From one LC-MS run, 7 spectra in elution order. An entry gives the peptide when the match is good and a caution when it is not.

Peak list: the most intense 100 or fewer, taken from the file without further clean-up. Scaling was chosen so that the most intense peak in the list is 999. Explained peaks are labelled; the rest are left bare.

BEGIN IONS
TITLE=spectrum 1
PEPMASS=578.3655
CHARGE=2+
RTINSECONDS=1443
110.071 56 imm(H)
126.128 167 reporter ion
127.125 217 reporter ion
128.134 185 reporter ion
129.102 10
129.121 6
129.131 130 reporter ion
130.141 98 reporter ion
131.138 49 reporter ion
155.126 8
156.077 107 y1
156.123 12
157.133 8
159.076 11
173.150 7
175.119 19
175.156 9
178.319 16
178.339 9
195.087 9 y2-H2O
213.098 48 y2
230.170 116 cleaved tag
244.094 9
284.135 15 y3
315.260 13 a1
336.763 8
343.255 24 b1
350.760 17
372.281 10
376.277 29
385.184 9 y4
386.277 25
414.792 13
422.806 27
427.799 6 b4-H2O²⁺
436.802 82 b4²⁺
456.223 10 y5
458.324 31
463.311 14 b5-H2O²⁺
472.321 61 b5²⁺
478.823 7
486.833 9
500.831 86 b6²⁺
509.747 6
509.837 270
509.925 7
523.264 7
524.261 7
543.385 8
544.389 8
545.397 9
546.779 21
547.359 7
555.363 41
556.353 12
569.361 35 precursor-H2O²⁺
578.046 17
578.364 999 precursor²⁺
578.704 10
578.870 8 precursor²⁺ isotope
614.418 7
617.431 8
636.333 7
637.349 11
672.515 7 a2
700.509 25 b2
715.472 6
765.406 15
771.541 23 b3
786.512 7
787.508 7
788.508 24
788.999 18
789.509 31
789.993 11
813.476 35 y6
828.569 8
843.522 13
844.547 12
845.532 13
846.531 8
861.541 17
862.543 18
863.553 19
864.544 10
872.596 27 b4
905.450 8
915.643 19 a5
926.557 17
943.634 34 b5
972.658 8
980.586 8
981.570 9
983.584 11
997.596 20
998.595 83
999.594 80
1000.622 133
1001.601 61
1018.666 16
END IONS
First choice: [+229.1629]-LK[+229.1629]ATAGH [high, 99%]

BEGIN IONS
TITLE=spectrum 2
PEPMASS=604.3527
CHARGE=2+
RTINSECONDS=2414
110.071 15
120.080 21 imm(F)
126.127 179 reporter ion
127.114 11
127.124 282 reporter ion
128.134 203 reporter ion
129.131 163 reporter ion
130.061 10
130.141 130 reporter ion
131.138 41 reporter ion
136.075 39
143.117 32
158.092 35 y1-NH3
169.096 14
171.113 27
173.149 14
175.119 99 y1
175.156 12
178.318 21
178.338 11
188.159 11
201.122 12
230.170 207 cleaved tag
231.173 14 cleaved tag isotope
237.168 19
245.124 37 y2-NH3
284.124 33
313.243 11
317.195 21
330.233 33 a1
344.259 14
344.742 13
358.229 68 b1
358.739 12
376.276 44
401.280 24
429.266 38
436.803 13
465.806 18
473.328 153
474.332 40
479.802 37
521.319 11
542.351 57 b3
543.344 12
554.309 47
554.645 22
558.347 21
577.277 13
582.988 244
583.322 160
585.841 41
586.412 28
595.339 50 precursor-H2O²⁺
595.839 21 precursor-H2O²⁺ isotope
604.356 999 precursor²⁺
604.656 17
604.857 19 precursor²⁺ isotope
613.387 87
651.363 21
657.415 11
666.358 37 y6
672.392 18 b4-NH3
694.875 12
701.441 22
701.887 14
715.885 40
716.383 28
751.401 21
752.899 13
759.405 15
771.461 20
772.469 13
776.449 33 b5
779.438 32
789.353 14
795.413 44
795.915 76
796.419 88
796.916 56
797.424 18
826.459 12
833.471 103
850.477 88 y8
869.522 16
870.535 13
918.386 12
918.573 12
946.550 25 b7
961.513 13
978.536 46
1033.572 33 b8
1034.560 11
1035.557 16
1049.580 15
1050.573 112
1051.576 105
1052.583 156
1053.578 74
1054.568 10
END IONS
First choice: [+229.1629]-QIAFSVASR [very low, 20%]; alternatively [+229.1629]-IQAFSVASR [very low, 10%]
The order of two neighbouring residues is in doubt.

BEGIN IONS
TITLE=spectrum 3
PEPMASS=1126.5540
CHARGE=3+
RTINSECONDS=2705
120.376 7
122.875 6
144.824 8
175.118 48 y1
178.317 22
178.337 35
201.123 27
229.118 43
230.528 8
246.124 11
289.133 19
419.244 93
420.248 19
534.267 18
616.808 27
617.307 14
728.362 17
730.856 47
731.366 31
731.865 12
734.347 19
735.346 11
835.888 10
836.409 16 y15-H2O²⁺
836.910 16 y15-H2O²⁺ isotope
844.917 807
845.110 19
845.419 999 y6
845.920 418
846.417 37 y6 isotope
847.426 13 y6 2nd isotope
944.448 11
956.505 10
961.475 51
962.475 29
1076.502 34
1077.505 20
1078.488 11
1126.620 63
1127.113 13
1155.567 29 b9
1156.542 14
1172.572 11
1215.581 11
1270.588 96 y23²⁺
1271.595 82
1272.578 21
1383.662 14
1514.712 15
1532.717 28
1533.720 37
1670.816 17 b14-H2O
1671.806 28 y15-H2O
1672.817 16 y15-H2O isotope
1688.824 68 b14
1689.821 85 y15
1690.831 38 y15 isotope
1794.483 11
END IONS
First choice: [+229.1629]-AMAFSTGYPGDFTIPRPSGGGVHC[+57.0215]QEPRR [low, 60%]

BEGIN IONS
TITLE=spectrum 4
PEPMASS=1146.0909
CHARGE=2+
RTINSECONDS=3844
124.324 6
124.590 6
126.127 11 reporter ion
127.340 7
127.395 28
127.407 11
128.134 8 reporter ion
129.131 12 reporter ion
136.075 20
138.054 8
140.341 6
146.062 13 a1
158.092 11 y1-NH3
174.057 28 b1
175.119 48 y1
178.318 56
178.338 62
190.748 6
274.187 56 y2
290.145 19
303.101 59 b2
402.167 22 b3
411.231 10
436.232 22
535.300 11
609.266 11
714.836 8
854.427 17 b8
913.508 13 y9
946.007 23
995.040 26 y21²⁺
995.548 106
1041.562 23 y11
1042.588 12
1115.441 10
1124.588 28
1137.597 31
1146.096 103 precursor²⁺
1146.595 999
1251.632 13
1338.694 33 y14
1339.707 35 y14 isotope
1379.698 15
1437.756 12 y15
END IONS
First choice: [+42.0106]-MEVPAAGRVPAEGAPTAAVAEVR [fairly high, 90%]

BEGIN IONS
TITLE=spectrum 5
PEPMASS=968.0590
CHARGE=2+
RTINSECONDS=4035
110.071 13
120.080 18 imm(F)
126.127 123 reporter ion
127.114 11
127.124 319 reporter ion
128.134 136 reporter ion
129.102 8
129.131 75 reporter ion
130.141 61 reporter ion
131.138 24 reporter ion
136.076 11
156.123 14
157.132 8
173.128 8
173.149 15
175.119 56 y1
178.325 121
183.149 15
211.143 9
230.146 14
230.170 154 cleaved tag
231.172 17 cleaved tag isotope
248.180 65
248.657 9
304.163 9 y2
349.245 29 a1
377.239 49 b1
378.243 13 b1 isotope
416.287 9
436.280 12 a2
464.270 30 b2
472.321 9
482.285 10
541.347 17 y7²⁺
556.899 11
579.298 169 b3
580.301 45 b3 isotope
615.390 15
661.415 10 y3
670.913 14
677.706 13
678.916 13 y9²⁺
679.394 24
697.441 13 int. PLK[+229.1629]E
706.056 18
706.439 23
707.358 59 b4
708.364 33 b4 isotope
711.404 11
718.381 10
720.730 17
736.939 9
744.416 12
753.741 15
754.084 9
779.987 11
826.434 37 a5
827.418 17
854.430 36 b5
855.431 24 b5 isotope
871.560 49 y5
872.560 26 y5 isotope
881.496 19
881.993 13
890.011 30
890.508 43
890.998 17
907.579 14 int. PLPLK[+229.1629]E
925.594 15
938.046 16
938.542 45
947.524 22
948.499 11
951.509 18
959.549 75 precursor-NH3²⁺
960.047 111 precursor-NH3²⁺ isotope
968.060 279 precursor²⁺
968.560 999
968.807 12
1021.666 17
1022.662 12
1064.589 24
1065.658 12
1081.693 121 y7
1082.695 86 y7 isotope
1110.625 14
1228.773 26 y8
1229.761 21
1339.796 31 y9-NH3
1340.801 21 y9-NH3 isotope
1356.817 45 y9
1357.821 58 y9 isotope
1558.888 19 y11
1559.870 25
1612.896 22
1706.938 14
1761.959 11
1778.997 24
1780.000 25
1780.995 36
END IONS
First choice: [+229.1629]-FSDQFPLPLK[+229.1629]ER [high, 99%]

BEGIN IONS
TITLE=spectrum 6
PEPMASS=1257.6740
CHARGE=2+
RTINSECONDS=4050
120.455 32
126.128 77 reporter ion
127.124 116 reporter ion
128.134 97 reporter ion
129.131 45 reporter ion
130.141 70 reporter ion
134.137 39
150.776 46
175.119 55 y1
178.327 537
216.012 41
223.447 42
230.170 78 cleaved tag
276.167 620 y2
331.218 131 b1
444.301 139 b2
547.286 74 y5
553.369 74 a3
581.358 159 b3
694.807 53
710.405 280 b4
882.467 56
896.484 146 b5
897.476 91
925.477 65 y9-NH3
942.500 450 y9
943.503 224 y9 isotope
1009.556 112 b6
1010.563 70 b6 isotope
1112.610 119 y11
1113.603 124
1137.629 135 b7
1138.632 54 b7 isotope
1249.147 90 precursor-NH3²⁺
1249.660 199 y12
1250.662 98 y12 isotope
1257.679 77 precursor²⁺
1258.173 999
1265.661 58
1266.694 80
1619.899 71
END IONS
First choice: [+229.1629]-TLHEWLQQHGIPGLQGVDTR [high, 99%]

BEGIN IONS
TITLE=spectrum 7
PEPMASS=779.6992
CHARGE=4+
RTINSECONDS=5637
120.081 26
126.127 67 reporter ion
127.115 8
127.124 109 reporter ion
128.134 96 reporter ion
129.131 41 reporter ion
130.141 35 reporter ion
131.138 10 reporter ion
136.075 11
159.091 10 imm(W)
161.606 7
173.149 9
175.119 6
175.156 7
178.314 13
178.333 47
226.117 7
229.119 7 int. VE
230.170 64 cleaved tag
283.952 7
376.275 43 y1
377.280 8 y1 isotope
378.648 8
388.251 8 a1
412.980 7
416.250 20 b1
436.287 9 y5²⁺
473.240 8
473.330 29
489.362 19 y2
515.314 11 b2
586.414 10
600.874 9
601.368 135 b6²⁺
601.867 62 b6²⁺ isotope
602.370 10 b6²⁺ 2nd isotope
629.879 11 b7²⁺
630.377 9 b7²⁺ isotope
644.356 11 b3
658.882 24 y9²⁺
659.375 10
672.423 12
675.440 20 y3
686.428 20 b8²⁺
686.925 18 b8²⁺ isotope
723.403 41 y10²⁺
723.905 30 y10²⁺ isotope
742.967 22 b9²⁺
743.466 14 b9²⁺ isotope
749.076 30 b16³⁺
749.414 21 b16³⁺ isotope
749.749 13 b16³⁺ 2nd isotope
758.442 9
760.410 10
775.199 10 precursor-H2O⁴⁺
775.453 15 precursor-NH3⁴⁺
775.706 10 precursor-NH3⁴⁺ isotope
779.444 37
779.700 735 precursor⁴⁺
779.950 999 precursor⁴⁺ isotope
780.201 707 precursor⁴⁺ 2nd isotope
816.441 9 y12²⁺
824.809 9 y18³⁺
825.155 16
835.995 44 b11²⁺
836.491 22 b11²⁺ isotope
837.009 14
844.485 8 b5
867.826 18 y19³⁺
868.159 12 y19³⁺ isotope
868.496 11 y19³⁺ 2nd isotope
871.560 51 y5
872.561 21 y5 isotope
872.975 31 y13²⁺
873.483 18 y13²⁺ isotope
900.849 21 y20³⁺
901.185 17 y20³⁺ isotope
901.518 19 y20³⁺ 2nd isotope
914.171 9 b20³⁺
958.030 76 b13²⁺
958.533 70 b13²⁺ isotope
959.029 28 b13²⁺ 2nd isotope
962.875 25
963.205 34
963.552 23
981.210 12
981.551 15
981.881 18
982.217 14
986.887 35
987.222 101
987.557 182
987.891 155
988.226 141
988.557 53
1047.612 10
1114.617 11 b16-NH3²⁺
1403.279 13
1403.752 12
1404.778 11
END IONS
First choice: [+229.1629]-WVESLK[+229.1629]GILADEDSSRPVWLK[+229.1629] [high, 99%]

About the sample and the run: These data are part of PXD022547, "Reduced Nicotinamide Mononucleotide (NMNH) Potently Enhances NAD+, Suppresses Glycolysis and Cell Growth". The sample was sourced from Homo sapiens. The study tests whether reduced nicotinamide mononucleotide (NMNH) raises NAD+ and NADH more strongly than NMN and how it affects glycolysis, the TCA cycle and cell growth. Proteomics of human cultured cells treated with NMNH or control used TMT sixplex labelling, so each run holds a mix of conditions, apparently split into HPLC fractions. Experimental condition: material: cultured cells. Peptides were produced with trypsin as the protease. Setup: Orbitrap Fusion Lumos, HCD.